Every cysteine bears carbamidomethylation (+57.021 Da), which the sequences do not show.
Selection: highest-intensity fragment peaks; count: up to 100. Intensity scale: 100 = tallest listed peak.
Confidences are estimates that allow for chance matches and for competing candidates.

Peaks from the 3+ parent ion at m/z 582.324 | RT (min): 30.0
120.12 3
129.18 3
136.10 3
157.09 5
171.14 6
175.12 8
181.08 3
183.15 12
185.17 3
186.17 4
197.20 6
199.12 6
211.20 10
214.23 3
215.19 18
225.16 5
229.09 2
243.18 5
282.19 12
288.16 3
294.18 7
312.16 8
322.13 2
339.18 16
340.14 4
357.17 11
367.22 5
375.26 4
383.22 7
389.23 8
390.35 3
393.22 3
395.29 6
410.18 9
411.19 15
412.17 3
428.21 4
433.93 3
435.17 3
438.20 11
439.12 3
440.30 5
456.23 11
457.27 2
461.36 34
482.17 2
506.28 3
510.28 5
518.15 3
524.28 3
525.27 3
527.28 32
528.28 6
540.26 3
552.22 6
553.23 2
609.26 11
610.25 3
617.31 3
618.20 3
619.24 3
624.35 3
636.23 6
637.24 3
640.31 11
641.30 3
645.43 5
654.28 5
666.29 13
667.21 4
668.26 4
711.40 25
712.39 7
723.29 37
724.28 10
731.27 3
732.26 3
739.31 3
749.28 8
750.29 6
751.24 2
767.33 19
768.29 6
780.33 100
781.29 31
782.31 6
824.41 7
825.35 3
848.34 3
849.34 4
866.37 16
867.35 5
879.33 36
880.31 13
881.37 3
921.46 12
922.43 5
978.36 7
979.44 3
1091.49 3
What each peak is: 175.12: y1; 288.16: y2; 389.23: y3; 552.22: y4; 609.26: y5; 666.29: y6; 723.29: y7; 780.33: y8; 879.33: y9; 440.30: y9^2+; 1091.49: y11; 645.43: y13^2+; 357.17: b3; 456.23: b4; 654.28: b6; 767.33: b7; 866.37: b8; 339.18: b3-H2O; 438.20: b4-H2O; 136.10: imm. Y; 390.35: y3 iso1; 457.27: b4 iso1; 610.25: y5 iso1; 667.21: y6 iso1; 724.28: y7 iso1; 768.29: b7 iso1; 781.29: y8 iso1; 867.35: b8 iso1; 880.31: y9 iso1
Best hit: ELNVPTLVVGGGGYTLR
Confidence: 0.99
Modified residues: none; Chemical formula: C78H129N21O24; Intensity explained: 48%; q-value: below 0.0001; Organism: Drosophila melanogaster; Order taken from the database: E1-N3, P5-T6

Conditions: The study's record names Drosophila melanogaster and Homo sapiens. The sample: strain: S2. For digestion, trypsin was used. The mass spectrometer was Orbitrap Fusion. Fragment masses are of low resolution, good to about 0.5 m/z.